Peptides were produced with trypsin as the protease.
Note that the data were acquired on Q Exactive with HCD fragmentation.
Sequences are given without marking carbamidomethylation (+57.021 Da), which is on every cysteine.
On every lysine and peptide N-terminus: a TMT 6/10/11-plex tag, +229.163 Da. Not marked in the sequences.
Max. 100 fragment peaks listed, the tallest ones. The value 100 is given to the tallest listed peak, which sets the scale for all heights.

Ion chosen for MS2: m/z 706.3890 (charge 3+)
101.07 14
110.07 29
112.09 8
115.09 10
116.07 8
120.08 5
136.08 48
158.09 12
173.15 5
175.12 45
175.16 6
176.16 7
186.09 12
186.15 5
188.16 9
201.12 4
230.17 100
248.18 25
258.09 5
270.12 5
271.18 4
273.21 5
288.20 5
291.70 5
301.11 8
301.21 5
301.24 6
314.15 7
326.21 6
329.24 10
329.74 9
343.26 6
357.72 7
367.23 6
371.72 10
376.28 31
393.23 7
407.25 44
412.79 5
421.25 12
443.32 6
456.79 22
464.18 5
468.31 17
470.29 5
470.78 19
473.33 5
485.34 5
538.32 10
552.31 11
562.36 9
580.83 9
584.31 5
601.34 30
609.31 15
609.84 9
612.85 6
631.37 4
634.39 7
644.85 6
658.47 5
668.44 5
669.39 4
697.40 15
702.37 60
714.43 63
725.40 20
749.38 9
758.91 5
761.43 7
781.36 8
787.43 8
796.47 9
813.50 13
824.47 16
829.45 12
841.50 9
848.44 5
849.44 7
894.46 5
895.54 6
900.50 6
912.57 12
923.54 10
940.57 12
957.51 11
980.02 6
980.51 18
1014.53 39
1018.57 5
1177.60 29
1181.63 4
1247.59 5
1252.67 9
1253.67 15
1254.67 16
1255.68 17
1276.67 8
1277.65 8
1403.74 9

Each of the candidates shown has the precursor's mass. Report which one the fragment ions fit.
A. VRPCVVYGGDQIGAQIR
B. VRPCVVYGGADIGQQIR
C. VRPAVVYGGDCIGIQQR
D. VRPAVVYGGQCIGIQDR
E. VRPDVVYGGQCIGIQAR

Choose B, VRPCVVYGGADIGQQIR. Matched b and y fragment ions: 19 for A, 26 for B, 11 for C, 4 for D and 5 for E.

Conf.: 99%
Ions assigned:
m/z 230.17: tag ion
m/z 714.43: y6
m/z 702.37: b11 2+
m/z 136.08: Imm-Y
m/z 175.12: y1
m/z 1014.53: y10
m/z 601.34: y5
m/z 1177.60: y11
m/z 725.40: b4-NH3
m/z 470.78: b6 2+
m/z 468.31: b2-NH3
m/z 824.47: b5-NH3
m/z 697.40: y6-NH3
m/z 101.07: Imm-Q
m/z 813.50: a5
m/z 421.25: b5 2+
m/z 829.45: y7
m/z 912.57: a6
m/z 158.09: y1-NH3
m/z 940.57: b6
m/z 186.09: internal-GQ
m/z 957.51: y9
m/z 552.31: b7 2+
m/z 329.24: b1
m/z 371.72: b4 2+
m/z 923.54: b6-NH3
m/z 580.83: b8 2+
m/z 841.50: b5
m/z 1403.74: b11
m/z 1276.67: y12
m/z 787.43: b13 2+
m/z 301.11: internal-GGAD
m/z 112.09: Imm-R-NH3
m/z 357.72: y6 2+
m/z 314.15: internal-GQQ
m/z 900.50: y8
m/z 644.85: b10 2+
m/z 301.24: a1
m/z 288.20: y2
m/z 291.70: b3 2+
m/z 485.34: b2
m/z 258.09: internal-PC
m/z 584.31: y5-NH3
m/z 758.91: b12 2+
m/z 271.18: y2-NH3